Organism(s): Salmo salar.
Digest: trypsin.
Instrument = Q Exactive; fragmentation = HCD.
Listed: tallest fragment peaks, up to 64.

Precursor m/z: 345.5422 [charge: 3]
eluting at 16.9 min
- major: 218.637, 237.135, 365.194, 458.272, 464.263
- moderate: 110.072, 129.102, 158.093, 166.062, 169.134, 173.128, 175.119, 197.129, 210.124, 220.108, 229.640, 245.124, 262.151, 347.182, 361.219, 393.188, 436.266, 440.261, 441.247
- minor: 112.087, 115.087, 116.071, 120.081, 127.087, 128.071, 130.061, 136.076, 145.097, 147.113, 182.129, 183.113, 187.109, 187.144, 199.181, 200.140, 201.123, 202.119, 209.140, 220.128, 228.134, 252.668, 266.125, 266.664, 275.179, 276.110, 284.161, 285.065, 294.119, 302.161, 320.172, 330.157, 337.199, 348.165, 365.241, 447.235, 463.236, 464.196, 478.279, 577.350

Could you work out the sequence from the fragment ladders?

Neutral precursor mass: 1033.605 Da, from m/z 345.5422 at charge 3+.

y ions in order from the C-terminus, measured from water plus a proton (19.018):
y1 175.119: +156.101 = R
y2 262.151: +87.032 = S
y3 361.219: +99.068 = V
y4 458.272: +97.053 = P
Remaining mass between the last y ion and MH+: 576.34 = residues left unassigned

We read the b series from the N-terminus, starting from a proton (1.007):
b2 237.135: +236.128 = perhaps H + V (order unknown)
b3 365.194: +128.059 = Q
b4 464.263: +99.069 = V
b5 577.350: +113.087 = L/I

Partial sequence: [gap 236.128]QVLPVSR. L is written for L/I.

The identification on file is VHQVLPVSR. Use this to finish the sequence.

236.128: VH, 236.127 by calculation
Whole peptide: calculated 1033.603 Da, measured 1033.605.

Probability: 99%
Peaks accounted for: 175.119 y1, 262.151 y2, 361.219 y3, 458.272 y4, 229.640 y4++, 237.135 b2, 365.194 b3, 464.263 b4, 577.350 b5, 158.093 y1-NH3, 245.124 y2-NH3, 440.261 y4-H2O, 441.247 y4-NH3, 347.182 b3-H2O, 348.165 b3-NH3, 447.235 b4-NH3, 209.140 a2, 337.199 a3, 436.266 a4, 169.134 int. PV-CO, 187.109 int. VS, 197.129 int. PV, 200.140 int. QV-CO, 228.134 int. QV, 266.125 int. HQ, 284.161 int. PVS, 478.279 int. HQVL, 110.072 imm H, 112.087 imm R-NH3